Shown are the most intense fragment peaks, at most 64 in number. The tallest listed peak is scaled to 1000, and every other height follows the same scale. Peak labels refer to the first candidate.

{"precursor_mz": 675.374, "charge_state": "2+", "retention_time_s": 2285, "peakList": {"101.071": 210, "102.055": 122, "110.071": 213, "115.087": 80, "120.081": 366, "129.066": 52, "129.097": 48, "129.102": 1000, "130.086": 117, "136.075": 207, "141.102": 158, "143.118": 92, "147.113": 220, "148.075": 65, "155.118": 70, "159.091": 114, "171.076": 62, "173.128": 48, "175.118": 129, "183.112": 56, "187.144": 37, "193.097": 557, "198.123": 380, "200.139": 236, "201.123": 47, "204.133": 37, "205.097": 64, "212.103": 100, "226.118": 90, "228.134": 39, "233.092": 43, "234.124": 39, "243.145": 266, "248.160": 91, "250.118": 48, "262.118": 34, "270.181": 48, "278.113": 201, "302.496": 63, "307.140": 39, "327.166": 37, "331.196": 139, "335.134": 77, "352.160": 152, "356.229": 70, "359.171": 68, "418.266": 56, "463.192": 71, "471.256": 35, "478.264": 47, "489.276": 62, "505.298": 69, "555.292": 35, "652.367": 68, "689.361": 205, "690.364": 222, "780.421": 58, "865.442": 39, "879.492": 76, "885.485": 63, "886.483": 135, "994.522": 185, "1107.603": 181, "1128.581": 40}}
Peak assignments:
- 129.102: y1-H2O
- 120.081: imm F
- 243.145: b2
- 147.113: y1
- 101.071: imm Q
- 994.522: y9
- 1107.603: y10
- 130.086: y1-NH3
- 248.160: y2
- 226.118: b2-NH3
- 879.492: y8
- 356.229: b3
- 505.298: y5
- 652.367: y6
- 780.421: y7
- 418.266: y4
- 471.256: b4
ID: [Carbamidomethyl]-GKLDVQFSGLTK, 50%; else GK[Carbamidomethyl]LDVQFSGLTK, 20%
Measured neutral mass: 1348.733 Da

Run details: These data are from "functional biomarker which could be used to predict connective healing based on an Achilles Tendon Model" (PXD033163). The sample originates from Homo sapiens. Conditions of this sample: material: Achilles tendon biopsy; clinical group: acute Achilles tendon rupture; method: C18 nanoLC, Q Exactive HF, data-dependent HCD. Digested with trypsin. The technique used to fragment the peptides was HCD.